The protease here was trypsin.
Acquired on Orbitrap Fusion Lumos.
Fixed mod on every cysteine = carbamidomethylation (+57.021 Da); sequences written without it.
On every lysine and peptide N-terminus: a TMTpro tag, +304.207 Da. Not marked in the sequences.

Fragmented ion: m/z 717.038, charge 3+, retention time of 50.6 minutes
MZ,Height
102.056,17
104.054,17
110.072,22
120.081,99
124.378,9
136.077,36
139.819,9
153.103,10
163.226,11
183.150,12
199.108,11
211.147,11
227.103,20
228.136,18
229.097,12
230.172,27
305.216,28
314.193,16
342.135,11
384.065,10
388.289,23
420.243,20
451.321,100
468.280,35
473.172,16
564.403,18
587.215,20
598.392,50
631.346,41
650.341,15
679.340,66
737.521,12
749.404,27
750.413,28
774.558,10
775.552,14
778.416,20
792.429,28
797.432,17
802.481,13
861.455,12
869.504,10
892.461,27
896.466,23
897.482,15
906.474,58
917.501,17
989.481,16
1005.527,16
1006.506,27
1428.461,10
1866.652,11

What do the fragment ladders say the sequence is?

The precursor appears at m/z 717.038 with charge 3+; its neutral mass is 2148.092 Da.

Series: y; read from: C-terminus; start: water plus a proton (19.018):
y1 451.321: +432.303 = K(+304.21)
y2 598.392: +147.071 = F
y4 802.481: +204.089 = a gap (could be F + G, in either order)
y5 917.501: +115.020 = D
The last y ion falls 1231.60 short of MH+, which corresponds to a gap, not read here

b fragments, read from the N-terminus, starting with one proton (1.007):
b1 468.280: +467.273 = Y with the terminal +304.21
b2 631.346: +163.066 = Y
b3 778.416: +147.070 = F
b4 892.461: +114.045 = N
b5 1006.506: +114.045 = N

Across the two ladders, b 1006.506 to the complement of y 917.501: 226.10 = a gap (could be E + P, in either order)

These singly charged ions give only part of the sequence: YYFNN<gap 226.10>D<gap 204.089>FK.

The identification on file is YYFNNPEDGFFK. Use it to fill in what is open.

- PE: calculated 226.095, observed 226.10
- GF: calculated 204.090, observed 204.089
Peptide mass: 2148.081 Da (calculated).

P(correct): 0.99
Interpreted peaks: [(102.056, "E immonium"), (120.081, "F immonium"), (136.077, "Y immonium"), (199.108, "int PE-CO"), (227.103, "int PE"), (305.216, "intact tag"), (451.321, "y1"), (468.280, "b1"), (598.392, "y2"), (631.346, "b2"), (750.413, "a3"), (778.416, "b3"), (802.481, "y4"), (892.461, "b4"), (917.501, "y5"), (989.481, "b5-NH3"), (1006.506, "b5")]